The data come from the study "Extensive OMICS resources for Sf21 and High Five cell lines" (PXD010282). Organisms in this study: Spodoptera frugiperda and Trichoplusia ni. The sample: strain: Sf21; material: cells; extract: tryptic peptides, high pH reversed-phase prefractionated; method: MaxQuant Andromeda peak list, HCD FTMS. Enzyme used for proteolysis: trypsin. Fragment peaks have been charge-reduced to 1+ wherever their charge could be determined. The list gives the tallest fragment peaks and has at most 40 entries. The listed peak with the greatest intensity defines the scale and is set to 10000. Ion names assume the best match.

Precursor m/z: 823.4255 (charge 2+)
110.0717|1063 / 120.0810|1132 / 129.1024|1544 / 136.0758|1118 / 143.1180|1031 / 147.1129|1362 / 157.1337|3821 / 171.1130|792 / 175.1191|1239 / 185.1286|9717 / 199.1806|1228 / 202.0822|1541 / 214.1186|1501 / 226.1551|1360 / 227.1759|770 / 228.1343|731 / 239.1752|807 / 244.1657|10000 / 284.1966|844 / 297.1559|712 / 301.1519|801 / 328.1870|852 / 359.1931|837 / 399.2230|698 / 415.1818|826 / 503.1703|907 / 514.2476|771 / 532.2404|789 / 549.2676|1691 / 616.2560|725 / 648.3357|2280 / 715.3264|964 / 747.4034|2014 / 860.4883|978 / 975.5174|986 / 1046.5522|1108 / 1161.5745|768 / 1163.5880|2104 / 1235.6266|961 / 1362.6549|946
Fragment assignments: 147.1129 is y1 +K, 244.1657 is y2 +P, 359.1931 is y3 +D, 549.2676 is y4 +W[Trp->Kynurenin], 648.3357 is y5 +V, 747.4034 is y6 +V, 860.4883 is y7 +I, 975.5174 is y8 +D, 1046.5522 is y9 +A, 1161.5745 is y10 +D, 1362.6549 is y12 +NS, 185.1286 is b2 +IA, 284.1966 is b3 +V, 129.1024 is y1-H2O, 226.1551 is y2-H2O, 532.2404 is y4-NH3, 157.1337 is a2, 143.1180 is AV-CO internal, 171.1130 is AV internal, 202.0822 is NS internal, 214.1186 is VN internal, 301.1519 is VNS internal, 328.1870 is DIV internal, 399.2230 is ADIV internal, 415.1818 is DADI internal
Putative peptide: IAVNSDADIVVW[Trp->Kynurenin]DPK 0.90
PTMs: oxidation to kynurenine on W12; Formula: C73H116N18O25; Calculated monoisotopic mass: 1644.8359 Da; Error: +0.3 ppm; Share of listed intensity explained: 76%; Backbone bonds with an ion: 12 of 14; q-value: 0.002; Precursor neutral mass: 1644.836 Da